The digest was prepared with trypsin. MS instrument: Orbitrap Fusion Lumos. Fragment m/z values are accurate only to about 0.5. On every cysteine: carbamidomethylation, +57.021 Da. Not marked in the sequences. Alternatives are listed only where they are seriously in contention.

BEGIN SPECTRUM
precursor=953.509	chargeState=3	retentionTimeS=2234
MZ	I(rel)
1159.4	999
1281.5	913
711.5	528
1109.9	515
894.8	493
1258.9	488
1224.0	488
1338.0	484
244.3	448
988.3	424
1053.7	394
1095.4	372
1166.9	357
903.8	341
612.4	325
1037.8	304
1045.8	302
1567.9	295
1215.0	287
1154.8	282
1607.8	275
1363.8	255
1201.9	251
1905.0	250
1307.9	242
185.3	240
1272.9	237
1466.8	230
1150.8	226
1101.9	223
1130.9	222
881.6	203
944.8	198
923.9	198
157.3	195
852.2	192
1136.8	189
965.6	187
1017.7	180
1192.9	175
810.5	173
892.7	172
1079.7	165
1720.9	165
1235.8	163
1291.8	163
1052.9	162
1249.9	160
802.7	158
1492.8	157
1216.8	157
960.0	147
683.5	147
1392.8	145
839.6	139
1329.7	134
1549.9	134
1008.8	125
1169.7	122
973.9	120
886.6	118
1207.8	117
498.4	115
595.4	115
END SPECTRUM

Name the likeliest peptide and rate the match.
* ALLDEGAVDDVRVITHTVPSELANVPK, probability 0.99

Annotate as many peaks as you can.
157.3 is a2 | 185.3 is b2 | 244.3 is y2 | 839.6 is y8-H2O or b24^3 | 894.8 is b17-H2O^2 | 903.8 is b17^2 | 988.3 is y18^2 | 1045.8 is y19^2 | 1053.7 is y10 | 1095.4 is y20^2 | 1109.9 is b21^2 | 1130.9 is y21^2 | 1136.8 is y11-H2O | 1154.8 is y11 | 1159.4 is y22^2 | 1192.9 is b23-H2O^2 | 1201.9 is b23^2 | 1215.0 is y23-H2O^2 | 1224.0 is y23^2 | 1249.9 is b24-H2O^2 | 1258.9 is b24^2 | 1281.5 is y24^2 | 1291.8 is y12 | 1338.0 is y25^2 | 1392.8 is y13 | 1466.8 is b14 | 1567.9 is b15 | 1905.0 is b18

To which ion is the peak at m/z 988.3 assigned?
What appears at m/z 988.3 is y18^2, namely the last 18 residues (DVRVITHTVPSELANVPK), charge 2+.